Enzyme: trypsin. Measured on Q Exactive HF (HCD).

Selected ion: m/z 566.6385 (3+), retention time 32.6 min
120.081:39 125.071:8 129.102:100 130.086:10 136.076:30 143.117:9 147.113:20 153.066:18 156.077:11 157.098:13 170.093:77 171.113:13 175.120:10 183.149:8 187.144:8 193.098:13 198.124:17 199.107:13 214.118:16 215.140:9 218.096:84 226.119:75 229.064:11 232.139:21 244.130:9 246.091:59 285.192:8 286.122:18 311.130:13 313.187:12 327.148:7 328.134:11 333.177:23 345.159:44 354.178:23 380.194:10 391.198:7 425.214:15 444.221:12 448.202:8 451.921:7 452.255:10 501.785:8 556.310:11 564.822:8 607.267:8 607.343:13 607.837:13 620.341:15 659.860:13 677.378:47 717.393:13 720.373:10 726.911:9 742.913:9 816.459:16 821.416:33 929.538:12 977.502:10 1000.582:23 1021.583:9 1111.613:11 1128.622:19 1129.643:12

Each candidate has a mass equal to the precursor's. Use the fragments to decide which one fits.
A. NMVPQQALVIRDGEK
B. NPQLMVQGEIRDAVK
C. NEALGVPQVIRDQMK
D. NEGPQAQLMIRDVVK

Select A (NMVPQQALVIRDGEK).

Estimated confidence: 99%
Assigned peaks:
129.102,y1-H2O
130.086,y1-NH3
147.113,y1
218.096,a2
229.064,b2-NH3
246.091,b2
313.187,internal QAL
327.148,b3-H2O
328.134,b3-NH3
333.177,y3
345.159,b3
354.178,internal PQQ
425.214,internal PQQA
448.202,y4
451.921,y12+++
452.255,y12+++ 13C
556.310,y10-NH3++
564.822,y10++
620.341,y11-NH3++
677.378,y12++
717.393,y6
726.911,y13++
816.459,y7
929.538,y8
1000.582,y9
1111.613,y10-NH3